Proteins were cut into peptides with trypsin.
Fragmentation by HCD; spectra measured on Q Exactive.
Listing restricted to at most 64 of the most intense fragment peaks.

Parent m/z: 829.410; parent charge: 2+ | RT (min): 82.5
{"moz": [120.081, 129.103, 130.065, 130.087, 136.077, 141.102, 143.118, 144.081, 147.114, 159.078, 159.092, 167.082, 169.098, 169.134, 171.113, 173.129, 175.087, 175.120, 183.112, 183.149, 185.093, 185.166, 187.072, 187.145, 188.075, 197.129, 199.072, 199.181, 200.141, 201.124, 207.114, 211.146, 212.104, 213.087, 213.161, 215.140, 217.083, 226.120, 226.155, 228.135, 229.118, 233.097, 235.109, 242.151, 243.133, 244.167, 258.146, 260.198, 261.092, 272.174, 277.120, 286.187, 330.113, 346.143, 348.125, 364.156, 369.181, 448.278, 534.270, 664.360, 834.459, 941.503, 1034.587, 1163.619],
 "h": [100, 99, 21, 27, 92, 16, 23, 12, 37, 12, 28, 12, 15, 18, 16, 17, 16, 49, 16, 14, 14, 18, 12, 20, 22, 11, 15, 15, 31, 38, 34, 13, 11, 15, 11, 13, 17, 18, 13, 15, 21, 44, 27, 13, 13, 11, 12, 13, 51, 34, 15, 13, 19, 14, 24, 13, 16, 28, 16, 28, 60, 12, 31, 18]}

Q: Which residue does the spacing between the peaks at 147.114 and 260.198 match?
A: Gap of 113.084 observed, consistent with residue mass 113.084 for leucine or isoleucine (L/I).

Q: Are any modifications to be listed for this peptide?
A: No.

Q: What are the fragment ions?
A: 147.114 = y1 | 260.198 = y2 | 448.278 = y4 | 664.360 = y6 | 834.459 = y8 | 1034.587 = y10 | 1163.619 = y11 | 261.092 = b2 | 348.125 = b3 | 129.103 = y1-H2O | 130.087 = y1-NH3 | 330.113 = b3-H2O | 233.097 = a2 | 258.146 = internal-SLG | 346.143 = internal-ESF-H2O | 364.156 = internal-ESF | 120.081 = imm. F

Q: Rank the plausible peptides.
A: MESFESLGLSESTLK
Estimated confidence: high